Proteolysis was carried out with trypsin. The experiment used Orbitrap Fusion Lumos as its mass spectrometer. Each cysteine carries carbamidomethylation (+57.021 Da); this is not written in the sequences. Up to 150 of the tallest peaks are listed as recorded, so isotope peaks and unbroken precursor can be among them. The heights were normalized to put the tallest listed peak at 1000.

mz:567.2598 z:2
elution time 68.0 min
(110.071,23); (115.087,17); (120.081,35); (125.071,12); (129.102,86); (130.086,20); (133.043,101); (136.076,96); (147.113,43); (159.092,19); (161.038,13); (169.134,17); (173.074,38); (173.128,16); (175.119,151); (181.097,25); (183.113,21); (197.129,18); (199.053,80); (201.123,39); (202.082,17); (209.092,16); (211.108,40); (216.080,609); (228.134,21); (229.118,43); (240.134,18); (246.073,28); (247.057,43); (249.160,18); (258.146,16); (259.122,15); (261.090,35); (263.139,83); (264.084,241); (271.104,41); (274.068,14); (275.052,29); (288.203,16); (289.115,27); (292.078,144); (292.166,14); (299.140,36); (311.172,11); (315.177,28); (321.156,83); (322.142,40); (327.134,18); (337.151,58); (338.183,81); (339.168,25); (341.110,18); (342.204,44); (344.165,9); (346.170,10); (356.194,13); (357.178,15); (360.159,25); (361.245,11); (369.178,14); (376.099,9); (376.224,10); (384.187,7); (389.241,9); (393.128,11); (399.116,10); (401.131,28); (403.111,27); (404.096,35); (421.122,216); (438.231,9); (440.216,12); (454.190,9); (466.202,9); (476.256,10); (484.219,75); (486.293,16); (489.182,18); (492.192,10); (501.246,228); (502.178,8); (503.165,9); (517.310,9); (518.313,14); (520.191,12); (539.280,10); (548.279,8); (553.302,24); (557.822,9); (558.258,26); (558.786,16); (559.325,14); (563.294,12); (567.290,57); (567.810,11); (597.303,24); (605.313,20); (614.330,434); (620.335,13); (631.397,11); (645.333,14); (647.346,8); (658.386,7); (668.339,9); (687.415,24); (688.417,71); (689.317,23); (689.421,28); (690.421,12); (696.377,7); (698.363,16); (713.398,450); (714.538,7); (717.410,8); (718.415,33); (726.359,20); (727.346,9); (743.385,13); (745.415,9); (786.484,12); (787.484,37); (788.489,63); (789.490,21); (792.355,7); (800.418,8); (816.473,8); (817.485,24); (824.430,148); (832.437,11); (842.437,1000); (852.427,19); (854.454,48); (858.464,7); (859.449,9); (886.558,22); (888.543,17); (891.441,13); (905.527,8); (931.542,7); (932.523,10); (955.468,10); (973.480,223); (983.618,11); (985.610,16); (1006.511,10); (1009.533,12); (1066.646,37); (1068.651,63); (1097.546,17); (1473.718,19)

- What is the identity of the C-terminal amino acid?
  Arginine, R.

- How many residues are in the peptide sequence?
  8 residues long.

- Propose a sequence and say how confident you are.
  CMEVLYYR
Match probability: 0.99

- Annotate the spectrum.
  a1 = 133.043, immonium Y = 136.076, y1 = 175.119, internal EV-CO = 201.123, internal EV-H2O = 211.108, internal EV = 229.118, internal ME = 261.090, a2 = 264.084, b2-H2O = 274.068, b2 = 292.078, internal YY-CO = 299.140, y2-NH3 = 321.156, internal YY = 327.134, y2 = 338.183, internal EVL = 342.204, internal MEV = 360.159, internal VLY = 376.224, a3 = 393.128, b3-H2O = 403.111, b3 = 421.122, internal LYY = 440.216, y3-NH3 = 484.219, a4 = 492.192, y3 = 501.246, b4-H2O = 502.178, b4 = 520.191, parent-H2O 2+ = 558.258, y4-NH3 = 597.303, y4 = 614.330, y5-NH3 = 696.377, y5 = 713.398, y6-H2O = 824.430, y6 = 842.437, y7-H2O = 955.468, y7 = 973.480

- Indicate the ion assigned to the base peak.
  m/z 842.437 is y6: the last 6 residues (EVLYYR), charge 1+.

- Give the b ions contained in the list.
  b2, b3 and b4.

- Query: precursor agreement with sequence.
  The mass error is +0.4 ppm, as the calculated m/z is 567.2595.

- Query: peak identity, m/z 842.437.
  The ion y6 accounts for m/z 842.437: the last 6 residues (EVLYYR), charge 1+.